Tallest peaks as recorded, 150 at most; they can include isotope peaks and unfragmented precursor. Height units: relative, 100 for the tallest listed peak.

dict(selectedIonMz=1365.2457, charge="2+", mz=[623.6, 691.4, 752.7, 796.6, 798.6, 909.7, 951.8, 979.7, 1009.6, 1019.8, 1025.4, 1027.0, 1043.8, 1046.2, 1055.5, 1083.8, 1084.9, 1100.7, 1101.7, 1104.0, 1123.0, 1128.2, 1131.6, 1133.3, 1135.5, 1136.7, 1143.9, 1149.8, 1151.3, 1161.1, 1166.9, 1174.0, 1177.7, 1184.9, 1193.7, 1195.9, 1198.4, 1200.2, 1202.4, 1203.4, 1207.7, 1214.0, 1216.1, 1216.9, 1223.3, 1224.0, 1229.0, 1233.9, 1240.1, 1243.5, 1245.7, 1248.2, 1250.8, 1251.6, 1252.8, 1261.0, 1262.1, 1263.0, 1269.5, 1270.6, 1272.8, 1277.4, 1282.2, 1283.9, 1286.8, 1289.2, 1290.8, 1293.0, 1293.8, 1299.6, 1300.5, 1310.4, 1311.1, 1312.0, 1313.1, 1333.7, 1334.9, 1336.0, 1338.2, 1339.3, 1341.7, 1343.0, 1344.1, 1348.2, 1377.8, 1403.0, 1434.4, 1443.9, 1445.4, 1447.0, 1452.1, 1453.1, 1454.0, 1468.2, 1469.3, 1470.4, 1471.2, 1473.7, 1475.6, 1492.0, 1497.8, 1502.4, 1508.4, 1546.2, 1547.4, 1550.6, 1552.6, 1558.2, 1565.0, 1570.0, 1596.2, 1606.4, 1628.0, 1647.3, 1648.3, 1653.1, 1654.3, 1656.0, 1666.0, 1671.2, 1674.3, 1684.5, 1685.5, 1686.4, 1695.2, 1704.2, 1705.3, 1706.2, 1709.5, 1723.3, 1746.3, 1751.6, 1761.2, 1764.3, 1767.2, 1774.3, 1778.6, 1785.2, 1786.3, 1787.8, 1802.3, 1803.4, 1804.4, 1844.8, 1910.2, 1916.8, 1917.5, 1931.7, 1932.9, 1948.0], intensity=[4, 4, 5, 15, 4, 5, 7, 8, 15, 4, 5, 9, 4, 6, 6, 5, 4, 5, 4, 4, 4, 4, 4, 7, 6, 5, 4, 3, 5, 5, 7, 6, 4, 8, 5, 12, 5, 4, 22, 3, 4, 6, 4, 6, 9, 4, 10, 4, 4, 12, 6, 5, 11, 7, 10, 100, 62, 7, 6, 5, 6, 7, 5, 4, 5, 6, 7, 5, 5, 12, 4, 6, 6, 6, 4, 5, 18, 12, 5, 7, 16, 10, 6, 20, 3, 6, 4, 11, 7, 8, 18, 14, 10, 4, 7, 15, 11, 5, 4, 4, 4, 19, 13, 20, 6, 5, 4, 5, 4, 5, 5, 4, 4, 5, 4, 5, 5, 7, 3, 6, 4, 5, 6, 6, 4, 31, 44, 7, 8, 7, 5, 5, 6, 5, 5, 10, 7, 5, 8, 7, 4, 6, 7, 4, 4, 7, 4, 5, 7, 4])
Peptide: TLASAGAEILVGTWVPALNIFETSLR
Estimated confidence: 90%
Formula: C125H201N31O37 | Calculated mass: 2728.4800 Da | Precursor mass error: -1.1 ppm | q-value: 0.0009 | Protein: enoyl-[acyl-carrier-protein] reductase (NADH) (SELMODRAFT_148643, D8RNK6) | Location: 113-138 | Taxon: Selaginella moellendorffii | Order not fixed by the main ion series: T1-V11, W14-V15, P16-L18, N19-I20, F21-R26
Fragment annotation: 1261.0 is y_11, 1262.1 is y_11 13C, 1704.2 is y_15, 1546.2 is y_13, 1452.1 is b_15-H2O, 796.6 is b_9-H2O, 1453.1 is b_15-H2O 13C, 1343.0 is y_12-NH3 or a_14, 1027.0 is b_11, 1184.9 is b_13, 979.7 is y_8, 1166.9 is b_13-H2O, 1547.4 is y_13 13C, 1083.8 is b_12, 752.7 is y_6, 909.7 is b_10-H2O, 1785.2 is y_16-H2O, 1084.9 is b_12 13C

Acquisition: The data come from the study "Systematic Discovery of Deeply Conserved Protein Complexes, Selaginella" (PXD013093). The sample analysed here came from Selaginella moellendorffii. Sample details: run type: fraction series; material: green tissue; extract: native protein extract, size exclusion chromatography; fraction: SEC fraction 23. Proteolysis: trypsin. MS used: Orbitrap Fusion Lumos. Fragments were measured at unit resolution, so match them within 0.5 m/z.